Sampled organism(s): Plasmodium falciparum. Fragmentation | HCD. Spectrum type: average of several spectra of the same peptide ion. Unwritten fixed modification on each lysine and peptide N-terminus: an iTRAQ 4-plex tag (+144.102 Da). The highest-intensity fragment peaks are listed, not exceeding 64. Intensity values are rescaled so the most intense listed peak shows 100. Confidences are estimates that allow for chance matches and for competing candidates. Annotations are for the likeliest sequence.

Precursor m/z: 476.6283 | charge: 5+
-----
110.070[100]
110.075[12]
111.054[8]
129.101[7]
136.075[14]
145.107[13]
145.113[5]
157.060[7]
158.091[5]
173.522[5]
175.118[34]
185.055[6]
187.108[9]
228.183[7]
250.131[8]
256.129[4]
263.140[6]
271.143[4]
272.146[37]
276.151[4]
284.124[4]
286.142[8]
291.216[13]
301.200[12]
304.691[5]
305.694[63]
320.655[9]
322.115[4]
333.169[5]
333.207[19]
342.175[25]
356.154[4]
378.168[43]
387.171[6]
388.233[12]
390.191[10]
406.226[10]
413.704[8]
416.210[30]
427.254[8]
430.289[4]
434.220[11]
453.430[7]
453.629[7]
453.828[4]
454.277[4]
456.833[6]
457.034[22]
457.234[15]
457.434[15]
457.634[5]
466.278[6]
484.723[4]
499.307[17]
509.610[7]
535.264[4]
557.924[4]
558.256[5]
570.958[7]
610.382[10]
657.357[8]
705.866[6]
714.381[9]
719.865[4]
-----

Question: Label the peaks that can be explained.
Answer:
m/z 175.12: y1 +R
m/z 610.38: y3 +YK
m/z 305.69: y3++
m/z 499.31: y5++ +KD
m/z 333.21: y5+++
m/z 657.36: y8++ +SND
m/z 714.38: y9++ +N
m/z 509.61: y10+++ +V
m/z 276.15: b1 +M
m/z 333.17: b2 +G
m/z 434.22: b3 +T
m/z 286.14: b4++ +H
m/z 158.09: y1-NH3
m/z 430.29: y2-NH3
m/z 705.87: y9-NH3++
m/z 416.21: b3-H2O
m/z 320.66: b5-H3PO4++
m/z 378.17: b6-H3PO4++
m/z 484.72: b8-H3PO4++
m/z 406.23: a3
m/z 457.03: parent-H3PO4^5
m/z 388.23: internal DK
m/z 110.07: H immonium
m/z 136.08: Y immonium
m/z 145.11: cleaved tag
m/z 457.23: parent-H3PO4^5 M+1
m/z 457.43: parent-H3PO4^5 M+2
m/z 457.63: parent-H3PO4^5 M+3

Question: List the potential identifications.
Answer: MGTHS[Phospho]DVNSNDKDYKR 0.95 / MGT[Phospho]HSDVNSNDKDYKR 0.05
Positional isomers that this scan does not fully resolve.